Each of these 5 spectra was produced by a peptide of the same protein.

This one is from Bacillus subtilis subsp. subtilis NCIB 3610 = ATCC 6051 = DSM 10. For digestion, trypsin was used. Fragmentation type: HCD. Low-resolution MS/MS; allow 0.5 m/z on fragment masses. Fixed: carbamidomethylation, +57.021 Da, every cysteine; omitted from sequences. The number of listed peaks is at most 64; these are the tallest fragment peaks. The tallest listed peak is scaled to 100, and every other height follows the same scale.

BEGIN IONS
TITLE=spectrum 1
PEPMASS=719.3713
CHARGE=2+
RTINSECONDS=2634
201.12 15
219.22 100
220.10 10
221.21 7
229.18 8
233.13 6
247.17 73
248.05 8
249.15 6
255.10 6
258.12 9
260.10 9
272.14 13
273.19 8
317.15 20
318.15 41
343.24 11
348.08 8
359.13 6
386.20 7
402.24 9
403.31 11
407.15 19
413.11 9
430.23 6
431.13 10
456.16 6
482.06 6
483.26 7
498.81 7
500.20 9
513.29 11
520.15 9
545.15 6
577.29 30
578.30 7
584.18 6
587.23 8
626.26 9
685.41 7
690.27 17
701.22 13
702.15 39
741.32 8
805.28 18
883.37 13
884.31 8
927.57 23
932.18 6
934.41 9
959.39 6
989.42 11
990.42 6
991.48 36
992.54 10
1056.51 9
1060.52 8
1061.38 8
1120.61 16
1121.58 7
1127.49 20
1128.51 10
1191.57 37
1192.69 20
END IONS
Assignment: VFAEGEDLGLM(ox)IK
Probability: 99%
Other possibilities: n/a
Ions assigned:
mz,ion
219.22,a2
229.18,b2-H2O
247.17,b2
260.10,y2
318.15,b3
403.31,y7++
407.15,y3
520.15,y4
577.29,y5
578.30,y5 13C
690.27,y6
805.28,y7
934.41,y8
991.48,y9
992.54,y9 13C
1120.61,y10
1121.58,y10 13C
1191.57,y11
1192.69,y11 13C

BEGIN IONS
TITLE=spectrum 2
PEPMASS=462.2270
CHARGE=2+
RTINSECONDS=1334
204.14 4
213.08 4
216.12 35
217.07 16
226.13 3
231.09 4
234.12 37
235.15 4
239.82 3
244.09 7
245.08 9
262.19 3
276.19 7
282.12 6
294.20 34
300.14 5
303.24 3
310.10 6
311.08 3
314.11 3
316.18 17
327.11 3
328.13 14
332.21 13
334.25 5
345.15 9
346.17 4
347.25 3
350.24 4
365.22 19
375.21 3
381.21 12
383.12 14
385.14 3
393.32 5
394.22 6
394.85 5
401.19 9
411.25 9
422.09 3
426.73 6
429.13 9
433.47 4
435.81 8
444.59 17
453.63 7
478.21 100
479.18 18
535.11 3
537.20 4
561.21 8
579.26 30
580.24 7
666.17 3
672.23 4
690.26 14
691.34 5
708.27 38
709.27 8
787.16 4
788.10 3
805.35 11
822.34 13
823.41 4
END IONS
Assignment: TNETPFSK
Probability: 99%
Other possibilities: n/a
Ions assigned:
mz,ion
216.12,b2
234.12,y2
327.11,b3-H2O
328.13,b3-NH3
345.15,b3
381.21,y3
429.13,b4-NH3
478.21,y4
479.18,y4 13C
561.21,y5-H2O
579.26,y5
580.24,y5 13C
672.23,b6-H2O
690.26,b6
708.27,y6
709.27,y6 13C
805.35,y7-NH3
822.34,y7
823.41,y7 13C

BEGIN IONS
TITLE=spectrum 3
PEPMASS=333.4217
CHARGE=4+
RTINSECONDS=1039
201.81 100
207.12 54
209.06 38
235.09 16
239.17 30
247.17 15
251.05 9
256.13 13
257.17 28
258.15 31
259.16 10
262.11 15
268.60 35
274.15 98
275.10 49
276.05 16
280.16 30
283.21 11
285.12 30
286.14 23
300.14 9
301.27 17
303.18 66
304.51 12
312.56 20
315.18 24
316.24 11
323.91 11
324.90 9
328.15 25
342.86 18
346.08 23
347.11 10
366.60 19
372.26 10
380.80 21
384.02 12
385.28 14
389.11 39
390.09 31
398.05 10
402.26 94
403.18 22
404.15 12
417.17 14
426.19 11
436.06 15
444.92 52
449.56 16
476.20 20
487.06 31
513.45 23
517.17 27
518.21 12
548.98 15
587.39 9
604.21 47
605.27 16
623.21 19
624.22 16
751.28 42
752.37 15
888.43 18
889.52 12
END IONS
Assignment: YAAHHFSDVRK
Probability: 99%
Other possibilities: n/a
Ions assigned:
mz,ion
207.12,a2
235.09,b2
285.12,y2-H2O
303.18,y2
402.26,y3
403.18,y3 13C
444.92,y7++
513.45,y8++
517.17,y4
518.21,y4 13C
548.98,y9++
604.21,y5
605.27,y5 13C
751.28,y6
752.37,y6 13C
888.43,y7
889.52,y7 13C

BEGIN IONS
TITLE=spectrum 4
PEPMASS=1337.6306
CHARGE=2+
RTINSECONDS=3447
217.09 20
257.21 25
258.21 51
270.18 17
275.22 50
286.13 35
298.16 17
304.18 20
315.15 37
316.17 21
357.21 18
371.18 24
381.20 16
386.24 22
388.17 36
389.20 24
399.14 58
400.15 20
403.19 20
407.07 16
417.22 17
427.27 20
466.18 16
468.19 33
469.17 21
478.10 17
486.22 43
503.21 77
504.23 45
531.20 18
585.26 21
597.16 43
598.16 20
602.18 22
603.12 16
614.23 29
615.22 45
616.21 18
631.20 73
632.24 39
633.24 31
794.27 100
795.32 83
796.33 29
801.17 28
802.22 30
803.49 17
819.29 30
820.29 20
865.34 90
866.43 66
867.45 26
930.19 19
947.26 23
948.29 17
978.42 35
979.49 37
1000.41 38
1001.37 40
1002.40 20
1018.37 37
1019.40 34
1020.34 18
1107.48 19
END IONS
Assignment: ESSLSEWQAMFSANQLAYQDIQK
Probability: 99%
Other possibilities: n/a
Ions assigned:
mz,ion
217.09,b2
275.22,y2
304.18,b3
371.18,y3-NH3
388.17,y3
399.14,b4-H2O
400.15,b4-H2O 13C
417.22,b4
486.22,b5-H2O or y4-NH3
503.21,y4
614.23,y5-NH3
615.22,b6-H2O
616.21,b6-H2O 13C
631.20,y5
632.24,y5 13C
794.27,y6
801.17,b7-H2O
819.29,b7
820.29,b7 13C
865.34,y7
947.26,b8
948.29,b8 13C
978.42,y8
1000.41,b9-H2O
1001.37,b9-NH3
1002.40,b9-NH3 13C
1018.37,b9

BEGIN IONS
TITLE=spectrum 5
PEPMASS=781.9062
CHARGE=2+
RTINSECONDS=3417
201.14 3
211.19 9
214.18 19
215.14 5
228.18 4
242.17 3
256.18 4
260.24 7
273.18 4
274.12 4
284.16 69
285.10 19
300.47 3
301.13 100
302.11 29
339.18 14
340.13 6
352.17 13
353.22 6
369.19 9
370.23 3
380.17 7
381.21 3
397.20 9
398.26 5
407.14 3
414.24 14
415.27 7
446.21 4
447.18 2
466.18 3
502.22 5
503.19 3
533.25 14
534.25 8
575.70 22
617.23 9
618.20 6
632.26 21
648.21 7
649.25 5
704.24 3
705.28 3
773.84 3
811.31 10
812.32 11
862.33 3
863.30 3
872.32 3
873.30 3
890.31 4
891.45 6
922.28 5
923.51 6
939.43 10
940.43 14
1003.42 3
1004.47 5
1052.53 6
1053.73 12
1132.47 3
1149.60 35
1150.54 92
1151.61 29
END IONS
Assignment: WNLPIQYDSWIK
Probability: 99%
Other possibilities: n/a
Ions assigned:
mz,ion
242.17,y2-H2O
260.24,y2
273.18,a2
284.16,b2-NH3
301.13,b2
397.20,b3-NH3
414.24,b3
446.21,y3
533.25,y4
648.21,y5
811.31,y6
939.43,y7
1052.53,y8
1132.47,y9-NH3
1149.60,y9

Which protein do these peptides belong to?
Uncharacterized methyltransferase YcgJ (ycgJ, O31474).

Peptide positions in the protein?
TNETPFSK (2-9), VFAEGEDLGLMIK (19-31), YAAHHFSDVRK (111-121), ESSLSEWQAMFSANQLAYQDIQK (167-189), WNLPIQYDSWIK (190-201).

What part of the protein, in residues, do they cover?
The sequence coverage is 67 of 253 residues, equal to 26%.